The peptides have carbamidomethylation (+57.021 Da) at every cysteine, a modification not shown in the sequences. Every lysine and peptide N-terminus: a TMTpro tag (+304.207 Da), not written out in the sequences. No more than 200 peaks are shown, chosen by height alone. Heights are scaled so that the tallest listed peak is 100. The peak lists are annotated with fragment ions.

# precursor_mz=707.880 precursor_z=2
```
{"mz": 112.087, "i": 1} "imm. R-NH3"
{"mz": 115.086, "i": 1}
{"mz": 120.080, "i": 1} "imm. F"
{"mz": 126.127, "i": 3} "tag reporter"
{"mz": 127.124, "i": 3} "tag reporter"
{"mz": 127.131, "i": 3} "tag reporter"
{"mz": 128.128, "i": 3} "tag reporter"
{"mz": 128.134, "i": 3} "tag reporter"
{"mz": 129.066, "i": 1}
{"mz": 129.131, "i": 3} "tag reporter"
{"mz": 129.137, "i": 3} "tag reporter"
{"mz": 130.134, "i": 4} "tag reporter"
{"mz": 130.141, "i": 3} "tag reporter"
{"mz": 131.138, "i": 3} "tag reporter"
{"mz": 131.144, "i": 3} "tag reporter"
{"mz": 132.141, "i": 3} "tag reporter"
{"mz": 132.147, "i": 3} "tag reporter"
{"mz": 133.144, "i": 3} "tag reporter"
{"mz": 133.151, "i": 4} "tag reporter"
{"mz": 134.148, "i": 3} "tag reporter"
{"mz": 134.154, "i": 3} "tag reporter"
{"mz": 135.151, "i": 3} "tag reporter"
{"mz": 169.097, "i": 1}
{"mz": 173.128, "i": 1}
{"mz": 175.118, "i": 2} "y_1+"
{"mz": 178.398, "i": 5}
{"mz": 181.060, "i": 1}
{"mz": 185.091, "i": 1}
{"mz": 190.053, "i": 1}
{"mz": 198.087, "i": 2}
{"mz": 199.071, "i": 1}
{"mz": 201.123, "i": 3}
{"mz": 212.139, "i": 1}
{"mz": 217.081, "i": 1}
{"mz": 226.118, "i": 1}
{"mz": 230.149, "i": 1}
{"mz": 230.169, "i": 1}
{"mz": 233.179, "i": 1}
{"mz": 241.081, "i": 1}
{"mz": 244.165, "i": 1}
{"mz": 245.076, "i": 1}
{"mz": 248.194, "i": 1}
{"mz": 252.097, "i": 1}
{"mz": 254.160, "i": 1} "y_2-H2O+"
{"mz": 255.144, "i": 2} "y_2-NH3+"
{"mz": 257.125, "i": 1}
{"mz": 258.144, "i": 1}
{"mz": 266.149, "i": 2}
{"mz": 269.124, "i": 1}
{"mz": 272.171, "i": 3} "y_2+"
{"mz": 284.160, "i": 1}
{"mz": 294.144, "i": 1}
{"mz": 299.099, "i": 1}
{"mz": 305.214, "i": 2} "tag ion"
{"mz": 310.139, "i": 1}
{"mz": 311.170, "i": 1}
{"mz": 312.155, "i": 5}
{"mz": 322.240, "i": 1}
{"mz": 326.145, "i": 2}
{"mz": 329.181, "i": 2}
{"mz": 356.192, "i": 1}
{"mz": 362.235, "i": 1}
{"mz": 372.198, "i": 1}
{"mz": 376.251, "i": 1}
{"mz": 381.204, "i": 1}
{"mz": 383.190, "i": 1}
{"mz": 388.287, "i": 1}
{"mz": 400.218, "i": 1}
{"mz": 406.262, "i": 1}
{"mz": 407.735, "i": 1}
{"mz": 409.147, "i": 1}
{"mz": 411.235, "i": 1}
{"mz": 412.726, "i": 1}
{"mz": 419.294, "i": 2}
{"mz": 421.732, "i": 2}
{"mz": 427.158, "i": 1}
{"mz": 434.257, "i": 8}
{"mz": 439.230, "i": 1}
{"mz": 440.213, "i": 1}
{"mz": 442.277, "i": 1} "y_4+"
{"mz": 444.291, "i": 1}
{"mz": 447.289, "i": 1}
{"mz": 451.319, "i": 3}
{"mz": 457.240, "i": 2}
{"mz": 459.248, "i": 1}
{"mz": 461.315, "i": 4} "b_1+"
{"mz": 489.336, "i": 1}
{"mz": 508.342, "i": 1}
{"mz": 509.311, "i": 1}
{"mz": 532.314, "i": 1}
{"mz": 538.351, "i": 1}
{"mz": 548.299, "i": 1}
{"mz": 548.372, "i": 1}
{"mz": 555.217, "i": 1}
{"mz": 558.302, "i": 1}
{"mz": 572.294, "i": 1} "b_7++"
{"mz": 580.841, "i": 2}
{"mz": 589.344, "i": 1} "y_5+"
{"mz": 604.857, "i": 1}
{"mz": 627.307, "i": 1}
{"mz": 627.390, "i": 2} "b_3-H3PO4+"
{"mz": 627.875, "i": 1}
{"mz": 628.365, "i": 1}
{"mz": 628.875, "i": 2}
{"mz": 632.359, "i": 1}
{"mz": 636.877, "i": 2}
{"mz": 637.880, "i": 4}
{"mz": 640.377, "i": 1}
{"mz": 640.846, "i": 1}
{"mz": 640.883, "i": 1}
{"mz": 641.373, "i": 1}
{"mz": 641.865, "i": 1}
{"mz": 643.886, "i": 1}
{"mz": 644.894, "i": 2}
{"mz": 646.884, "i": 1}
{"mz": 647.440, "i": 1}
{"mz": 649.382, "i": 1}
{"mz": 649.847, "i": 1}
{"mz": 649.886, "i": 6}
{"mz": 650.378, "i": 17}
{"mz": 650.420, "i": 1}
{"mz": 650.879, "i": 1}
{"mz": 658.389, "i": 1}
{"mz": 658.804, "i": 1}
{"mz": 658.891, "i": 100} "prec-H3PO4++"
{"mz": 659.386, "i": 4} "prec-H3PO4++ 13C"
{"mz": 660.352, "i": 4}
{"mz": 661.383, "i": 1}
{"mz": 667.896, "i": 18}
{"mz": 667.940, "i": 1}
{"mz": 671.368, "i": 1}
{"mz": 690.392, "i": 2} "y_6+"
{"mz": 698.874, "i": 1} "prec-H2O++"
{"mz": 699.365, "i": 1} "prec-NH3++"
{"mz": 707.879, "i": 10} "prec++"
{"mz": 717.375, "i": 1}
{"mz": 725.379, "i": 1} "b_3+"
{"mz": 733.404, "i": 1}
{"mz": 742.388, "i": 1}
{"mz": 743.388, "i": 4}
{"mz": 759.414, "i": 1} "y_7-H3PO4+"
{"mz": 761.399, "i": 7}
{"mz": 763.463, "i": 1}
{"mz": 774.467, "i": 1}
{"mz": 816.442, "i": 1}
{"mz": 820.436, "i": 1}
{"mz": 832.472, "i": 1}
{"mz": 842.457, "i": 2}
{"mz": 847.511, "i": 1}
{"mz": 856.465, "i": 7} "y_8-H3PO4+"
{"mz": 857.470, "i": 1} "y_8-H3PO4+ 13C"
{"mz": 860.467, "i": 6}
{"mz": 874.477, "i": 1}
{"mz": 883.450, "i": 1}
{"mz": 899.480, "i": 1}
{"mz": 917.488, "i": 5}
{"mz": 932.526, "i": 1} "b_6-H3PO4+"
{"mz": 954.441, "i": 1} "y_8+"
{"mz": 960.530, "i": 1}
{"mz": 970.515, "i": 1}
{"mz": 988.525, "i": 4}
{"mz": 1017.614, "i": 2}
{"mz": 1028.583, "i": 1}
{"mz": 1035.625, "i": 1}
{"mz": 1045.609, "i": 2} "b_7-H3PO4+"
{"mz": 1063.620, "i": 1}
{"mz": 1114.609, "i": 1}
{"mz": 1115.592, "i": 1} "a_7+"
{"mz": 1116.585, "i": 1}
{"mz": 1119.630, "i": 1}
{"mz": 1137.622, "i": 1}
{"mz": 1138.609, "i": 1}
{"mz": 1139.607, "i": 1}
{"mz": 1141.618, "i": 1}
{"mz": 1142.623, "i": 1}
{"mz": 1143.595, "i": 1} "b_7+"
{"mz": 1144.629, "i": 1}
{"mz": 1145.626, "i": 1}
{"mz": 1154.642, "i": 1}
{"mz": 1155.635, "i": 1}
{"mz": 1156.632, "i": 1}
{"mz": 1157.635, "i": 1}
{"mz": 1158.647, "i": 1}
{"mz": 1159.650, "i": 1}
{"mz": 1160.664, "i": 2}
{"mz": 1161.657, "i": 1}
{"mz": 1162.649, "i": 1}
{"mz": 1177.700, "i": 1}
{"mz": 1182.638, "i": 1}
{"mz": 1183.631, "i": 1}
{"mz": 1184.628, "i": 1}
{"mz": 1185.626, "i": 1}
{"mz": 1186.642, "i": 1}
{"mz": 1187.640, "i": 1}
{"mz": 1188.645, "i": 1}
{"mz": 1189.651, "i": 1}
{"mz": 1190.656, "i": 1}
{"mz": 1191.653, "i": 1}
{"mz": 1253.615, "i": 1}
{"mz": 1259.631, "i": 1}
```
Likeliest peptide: RPS(+79.97)TFGIPR, high
Elemental formula: C54[13C]7H101N16[15N]2O18P
Explained intensity: 50%
Bonds covered: 6 of 8
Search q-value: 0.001
From protein: General transcription factor II-I (GTF2I, P78347)
Protein positions: 782-790
Species: Homo sapiens
Observed mass: 1413.745 Da
Stretches of unproven order: P2-S3, G6-I7

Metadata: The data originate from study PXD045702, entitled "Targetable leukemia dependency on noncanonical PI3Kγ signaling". Species: Homo sapiens. Conditions of this sample: extract: phosphopeptide enrichment (Fe-NTA). Proteolysis was carried out with trypsin. Acquired on Orbitrap Fusion Lumos with HCD.